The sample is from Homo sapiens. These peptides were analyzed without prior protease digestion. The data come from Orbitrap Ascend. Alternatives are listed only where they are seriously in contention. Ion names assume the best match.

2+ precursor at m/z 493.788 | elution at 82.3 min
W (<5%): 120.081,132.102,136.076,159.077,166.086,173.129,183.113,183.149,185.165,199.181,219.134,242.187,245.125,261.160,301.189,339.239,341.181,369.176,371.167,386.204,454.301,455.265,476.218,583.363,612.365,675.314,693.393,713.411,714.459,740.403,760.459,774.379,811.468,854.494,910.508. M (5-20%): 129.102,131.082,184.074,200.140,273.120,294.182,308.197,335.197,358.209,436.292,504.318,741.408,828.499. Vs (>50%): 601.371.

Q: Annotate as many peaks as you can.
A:
y1 +F	166.086
y2 +K	294.182
y4 +PL	504.318
y5 +P	601.371
y5++	301.189
y6 +I	714.459
y7 +N	828.499
b2 +SA	159.077
b3 +N	273.120
b4 +I	386.204
b7 +PPL	693.393
y7-NH3	811.468
b4-NH3	369.176
a2	131.082
a3	245.125
a4	358.209
int LK	242.187
int IPP	308.197
int PLK	339.239
int PPLK	436.292
immonium F	120.081

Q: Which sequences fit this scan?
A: SANIPPLKF (very high, 99%)